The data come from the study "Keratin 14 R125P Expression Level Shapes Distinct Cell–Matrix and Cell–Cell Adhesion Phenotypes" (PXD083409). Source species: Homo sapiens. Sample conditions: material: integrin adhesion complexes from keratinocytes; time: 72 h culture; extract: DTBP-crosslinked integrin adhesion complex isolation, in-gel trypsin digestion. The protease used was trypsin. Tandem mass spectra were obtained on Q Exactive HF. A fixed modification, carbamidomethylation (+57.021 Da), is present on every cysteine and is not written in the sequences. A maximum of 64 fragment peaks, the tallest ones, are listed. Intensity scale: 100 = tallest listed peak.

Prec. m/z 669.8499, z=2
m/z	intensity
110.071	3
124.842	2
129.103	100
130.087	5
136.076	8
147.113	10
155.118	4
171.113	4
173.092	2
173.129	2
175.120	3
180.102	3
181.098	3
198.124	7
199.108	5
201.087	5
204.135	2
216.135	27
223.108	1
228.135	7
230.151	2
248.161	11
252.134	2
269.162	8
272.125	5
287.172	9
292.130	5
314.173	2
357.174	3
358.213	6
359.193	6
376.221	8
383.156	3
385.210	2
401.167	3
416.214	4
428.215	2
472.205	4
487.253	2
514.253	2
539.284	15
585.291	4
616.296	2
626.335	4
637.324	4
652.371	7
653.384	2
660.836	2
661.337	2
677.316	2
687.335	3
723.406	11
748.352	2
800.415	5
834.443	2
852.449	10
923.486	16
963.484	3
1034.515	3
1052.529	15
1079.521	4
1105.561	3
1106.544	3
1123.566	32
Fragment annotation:
y_1 +K 147.113
y_2 +T 248.161
y_3 +Q 376.221
y_4 +Y 539.284
y_5 +L 652.371
y_6 +A 723.406
y_7 +E 852.449
y_8 +A 923.486
y_9 +E 1052.529
y_10 +A 1123.566
y_11^2 +K 626.335
b_2 +SK 216.135
b_3 +A 287.172
b_4 +E 416.214
b_5 +A 487.253
b_6 +E 616.296
b_7 +A 687.335
b_8 +L 800.415
b_9 +Y 963.484
y_1-H2O 129.103
y_1-NH3 130.087
y_2-H2O 230.151
y_3-H2O 358.213
y_3-NH3 359.193
y_7-H2O 834.443
y_9-H2O 1034.515
y_10-H2O 1105.561
y_10-NH3 1106.544
b_2-H2O 198.124
b_2-NH3 199.108
b_3-H2O 269.162
prec-NH3^2 661.337
int. AE-CO 173.092
int. AE 201.087
int. AEA 272.125
int. YQ 292.130
int. EAL 314.173
int. AEAL 385.210
int. AEAE 401.167
imm Y 136.076
Match: SKAEAEALYQTK 99%
Mods: none
Chemical formula: C58H95N15O21
Monoisotopic mass: 1337.6827 Da
Share of listed intensity explained: 85%
Order not fixed by the main ion series: none